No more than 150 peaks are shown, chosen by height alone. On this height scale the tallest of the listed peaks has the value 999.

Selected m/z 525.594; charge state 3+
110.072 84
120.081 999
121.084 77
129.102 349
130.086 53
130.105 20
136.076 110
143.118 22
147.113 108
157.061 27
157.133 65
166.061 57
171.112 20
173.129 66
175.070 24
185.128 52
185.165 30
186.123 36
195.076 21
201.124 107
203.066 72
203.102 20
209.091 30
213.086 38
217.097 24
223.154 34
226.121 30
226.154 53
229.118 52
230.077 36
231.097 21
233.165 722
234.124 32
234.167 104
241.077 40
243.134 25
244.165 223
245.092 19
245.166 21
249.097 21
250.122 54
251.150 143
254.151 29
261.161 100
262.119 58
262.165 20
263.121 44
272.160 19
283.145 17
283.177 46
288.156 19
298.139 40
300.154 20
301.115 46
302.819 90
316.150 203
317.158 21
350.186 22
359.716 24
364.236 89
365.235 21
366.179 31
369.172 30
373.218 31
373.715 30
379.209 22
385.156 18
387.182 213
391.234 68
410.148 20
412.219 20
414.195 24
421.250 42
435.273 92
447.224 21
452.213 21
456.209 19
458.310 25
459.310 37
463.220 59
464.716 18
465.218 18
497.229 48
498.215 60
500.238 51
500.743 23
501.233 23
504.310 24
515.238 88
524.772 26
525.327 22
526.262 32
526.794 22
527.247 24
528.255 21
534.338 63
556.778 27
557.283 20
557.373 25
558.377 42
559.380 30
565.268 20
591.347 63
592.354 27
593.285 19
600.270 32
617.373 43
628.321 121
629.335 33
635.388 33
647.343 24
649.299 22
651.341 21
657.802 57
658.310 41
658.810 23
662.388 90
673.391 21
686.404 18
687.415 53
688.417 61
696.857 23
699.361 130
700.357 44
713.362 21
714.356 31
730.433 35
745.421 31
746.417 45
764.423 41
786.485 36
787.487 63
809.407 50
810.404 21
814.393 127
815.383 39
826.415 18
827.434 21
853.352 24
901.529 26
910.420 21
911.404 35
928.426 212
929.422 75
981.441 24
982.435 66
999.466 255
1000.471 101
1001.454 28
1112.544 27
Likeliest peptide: FISDIANDALQHCK - very strong, 99%
Mods: none
Molecular formula: C68H107N19O22S
Calculated mass: 1573.7559 Da
Intensity explained: 62%
Cleavages seen: 12 of 13
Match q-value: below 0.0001
Protein's organism: Mus musculus
Observed mass: 1573.760 Da
Peaks accounted for:
- 147.11: y1
- 250.12: y2
- 387.18: y3
- 515.24: y4
- 628.32: y5
- 699.36: y6
- 350.19: y6(2+)
- 814.39: y7
- 928.43: y8
- 464.72: y8(2+)
- 999.47: y9
- 500.24: y9(2+)
- 1112.54: y10
- 556.78: y10(2+)
- 657.80: y12(2+)
- 714.36: y13(2+)
- 261.16: b2
- 463.22: b4
- 647.34: b6
- 129.10: y1-H2O
- 130.09: y1-NH3
- 369.17: y3-H2O
- 497.23: y4-H2O
- 498.22: y4-NH3
- 910.42: y8-H2O
- 911.40: y8-NH3
- 456.21: y8-NH3(2+)
- 981.44: y9-H2O
- 982.44: y9-NH3
- 649.30: y12-NH3(2+)
- 629.34: b6-H2O
- 233.17: a2
- 157.13: int(IA-CO)
- 173.13: int(IS-CO)
- 175.07: int(SD-CO)
- 185.13: int(IA)
- 201.12: int(IS)
- 203.07: int(SD)
- 229.12: int(DI)
- 230.08: int(ND)
- 241.08: int(HC)
- 298.14: int(ISD-H2O)
- 300.15: int(DIA)
- 301.12: int(AND)
- 316.15: int(ISD)
- 379.21: int(LQH)
- 414.20: int(DIAN)
- 110.07: Imm-H
- 120.08: Imm-F
- 121.08: Imm-F iso1
- 130.11: y1-H2O iso1
- 234.17: a2 iso1
- 262.17: b2 iso1
- 465.22: y8(2+) iso1
- 500.74: y9(2+) iso1
- 557.28: y10(2+) iso1
- 929.42: y8 iso1
- 1000.47: y9 iso1

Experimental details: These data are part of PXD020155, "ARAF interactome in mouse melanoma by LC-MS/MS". The sample comes from Mus musculus. The protease used was trypsin. The instrument was Q Exactive HF-X, and the fragmentation method was HCD.